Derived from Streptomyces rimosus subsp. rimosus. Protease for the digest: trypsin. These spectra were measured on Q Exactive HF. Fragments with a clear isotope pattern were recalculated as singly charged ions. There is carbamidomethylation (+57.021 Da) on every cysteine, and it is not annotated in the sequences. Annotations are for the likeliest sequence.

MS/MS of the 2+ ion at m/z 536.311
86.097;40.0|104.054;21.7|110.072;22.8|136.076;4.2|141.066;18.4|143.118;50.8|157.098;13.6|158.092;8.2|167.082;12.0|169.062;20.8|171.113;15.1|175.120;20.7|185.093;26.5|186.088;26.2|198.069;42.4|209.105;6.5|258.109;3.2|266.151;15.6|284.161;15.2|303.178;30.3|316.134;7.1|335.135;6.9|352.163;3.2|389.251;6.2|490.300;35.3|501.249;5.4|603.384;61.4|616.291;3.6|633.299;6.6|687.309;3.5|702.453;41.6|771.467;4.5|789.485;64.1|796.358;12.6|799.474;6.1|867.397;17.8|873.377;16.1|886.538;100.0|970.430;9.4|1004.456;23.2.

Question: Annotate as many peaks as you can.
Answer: Imm-L/I = 86.097, internal PS-CO = 157.098, a2 = 158.092, internal PS-H2O = 167.082, b2-NH3 = 169.062, y1 = 175.120, internal PS = 185.093, b2 = 186.088, internal PSV-H2O = 266.151, internal PSV = 284.161, b4-H2O = 352.163, y3 = 389.251, y4 = 490.300, y5 = 603.384, y6 = 702.453, y7 = 789.485, y8 = 886.538

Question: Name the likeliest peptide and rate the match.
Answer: ANPSVITTLR
Reliability: secure

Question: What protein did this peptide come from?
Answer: Pyridoxamine 5'-phosphate oxidase (SRIMR7_10420, A0ABY3YYX6), residues 17 to 26.

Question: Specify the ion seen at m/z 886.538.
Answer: mz=886.538; ion=y8; description=the last 8 residues (PSVITTLR), charge 1+

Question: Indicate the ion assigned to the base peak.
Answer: m/z 886.538 is due to y8, that is, the last 8 residues (PSVITTLR), charge 1+.

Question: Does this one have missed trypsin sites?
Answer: The peptide contains none.